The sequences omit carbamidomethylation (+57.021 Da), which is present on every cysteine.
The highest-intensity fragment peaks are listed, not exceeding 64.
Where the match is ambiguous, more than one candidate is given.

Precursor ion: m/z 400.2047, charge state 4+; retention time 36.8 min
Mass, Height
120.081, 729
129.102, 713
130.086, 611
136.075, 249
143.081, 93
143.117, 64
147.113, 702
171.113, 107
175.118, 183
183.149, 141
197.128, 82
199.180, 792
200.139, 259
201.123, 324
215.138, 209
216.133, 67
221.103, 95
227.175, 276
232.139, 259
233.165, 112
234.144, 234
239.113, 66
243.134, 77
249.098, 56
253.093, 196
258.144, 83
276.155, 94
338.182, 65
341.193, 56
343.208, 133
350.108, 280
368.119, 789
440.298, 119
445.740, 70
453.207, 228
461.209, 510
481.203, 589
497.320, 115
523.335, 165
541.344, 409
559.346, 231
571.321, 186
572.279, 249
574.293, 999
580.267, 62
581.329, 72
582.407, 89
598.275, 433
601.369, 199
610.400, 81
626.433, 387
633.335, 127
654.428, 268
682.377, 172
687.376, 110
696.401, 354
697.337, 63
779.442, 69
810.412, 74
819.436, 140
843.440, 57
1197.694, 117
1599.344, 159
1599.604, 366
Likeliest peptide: HDDLVAQHTSFISK 0.99
Modifications: none
Monoisotopic mass: 1596.7896 Da
Mass error: +0.0 ppm
Explained intensity: 36%
Cleavages seen: 9 of 13
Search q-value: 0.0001
Order not shown by the fragments: H1-D2, A6-Q7, S10-I12
Peak identities: 120.081 [Imm-F]; 129.102 [y1-H2O]; 130.086 [y1-NH3]; 147.113 [y1]; 216.133 [y2-H2O]; 234.144 [y2]; 253.093 [b2]; 350.108 [b3-H2O]; 368.119 [b3]; 453.207 [a4]; 481.203 [b4]; 580.267 [b5]; 581.329 [y5]; 682.377 [y6]; 819.436 [y7]
Looks chimeric with: ILEM(+15.99)HGILEK (3+), giving 227.175 [b2]; 276.155 [y2]; 559.346 [y5]; 696.401 [y6]; 697.337 [b6]; 810.412 [b7]; 843.440 [y7]

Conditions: The analysed material came from Schistosoma mansoni. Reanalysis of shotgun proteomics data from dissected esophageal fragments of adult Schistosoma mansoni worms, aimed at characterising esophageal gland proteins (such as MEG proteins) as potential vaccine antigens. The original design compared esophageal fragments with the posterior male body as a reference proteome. Sample details: material: esophageal fragment of adult worm; time: adult, 45 days after mouse infection. enzyme=trypsin. Tandem mass spectra were obtained on Q Exactive HF.